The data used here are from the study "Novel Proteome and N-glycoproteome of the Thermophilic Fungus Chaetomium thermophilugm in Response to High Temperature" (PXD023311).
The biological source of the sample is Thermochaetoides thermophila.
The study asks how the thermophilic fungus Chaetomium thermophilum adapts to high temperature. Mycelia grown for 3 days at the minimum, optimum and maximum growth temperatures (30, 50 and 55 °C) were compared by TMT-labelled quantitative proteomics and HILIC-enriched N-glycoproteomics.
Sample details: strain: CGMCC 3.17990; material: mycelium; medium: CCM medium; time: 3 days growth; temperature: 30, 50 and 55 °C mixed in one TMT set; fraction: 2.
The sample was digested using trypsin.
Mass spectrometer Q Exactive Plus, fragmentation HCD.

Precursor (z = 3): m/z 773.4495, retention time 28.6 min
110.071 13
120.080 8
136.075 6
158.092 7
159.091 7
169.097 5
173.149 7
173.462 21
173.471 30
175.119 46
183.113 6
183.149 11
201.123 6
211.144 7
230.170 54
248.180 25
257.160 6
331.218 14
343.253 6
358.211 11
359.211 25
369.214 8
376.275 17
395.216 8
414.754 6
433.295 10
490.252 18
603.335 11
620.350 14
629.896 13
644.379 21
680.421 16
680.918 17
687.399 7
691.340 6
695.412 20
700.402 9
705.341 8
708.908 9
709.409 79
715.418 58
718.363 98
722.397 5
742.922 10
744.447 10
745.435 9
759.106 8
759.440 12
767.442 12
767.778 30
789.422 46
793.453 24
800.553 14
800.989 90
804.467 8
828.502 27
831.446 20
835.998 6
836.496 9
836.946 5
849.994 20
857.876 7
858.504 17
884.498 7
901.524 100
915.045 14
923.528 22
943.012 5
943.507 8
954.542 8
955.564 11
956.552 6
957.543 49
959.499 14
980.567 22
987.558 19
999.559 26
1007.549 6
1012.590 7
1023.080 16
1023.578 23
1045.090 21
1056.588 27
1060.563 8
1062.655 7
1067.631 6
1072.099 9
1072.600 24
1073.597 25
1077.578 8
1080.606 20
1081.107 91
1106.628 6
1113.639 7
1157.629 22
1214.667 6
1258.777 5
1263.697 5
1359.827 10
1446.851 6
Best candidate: (tmt)-EMLDLQTK(tmt)PAIFQAVR - 0.99
Calculated mass: 2317.3234 Da | Precursor error: +1.4 ppm | Share of listed intensity explained: 50% | Cleavages seen: 15 of 15 | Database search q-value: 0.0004 | Protein: E3 ubiquitin-protein ligase PEP5 (CTHT_0015500, G0S204) | Species: Chaetomium thermophilum | Observed mass: 2317.327 Da | Stretches of unproven order: none
Identified fragments: 120.080 = F immonium, 158.092 = y1-17, 169.097 = PA internal, 175.119 = y1, 230.170 = cleaved tag, 257.160 = y2-17, 331.218 = a1, 359.211 = b1, 490.252 = b2, 603.335 = b3, 620.350 = y5, 629.896 = y9^2+, 680.421 = y10^2+, 680.918 = y10^2+ iso1, 700.402 = b8-18^2+, 709.409 = b8^2+, 718.363 = b4, 744.447 = y11^2+, 767.442 = p-18^3+, 767.778 = p-17^3+, 793.453 = b10^2+, 800.989 = y12^2+, 804.467 = y7, 831.446 = b5, 849.994 = b11^2+, 858.504 = y13^2+, 884.498 = y8-17, 901.524 = y8, 915.045 = y14^2+, 923.528 = b12^2+, 959.499 = b6, 980.567 = y15^2+, 987.558 = b13^2+, 1023.080 = b14^2+, 1023.578 = b14^2+ iso1, 1258.777 = y9, 1359.827 = y10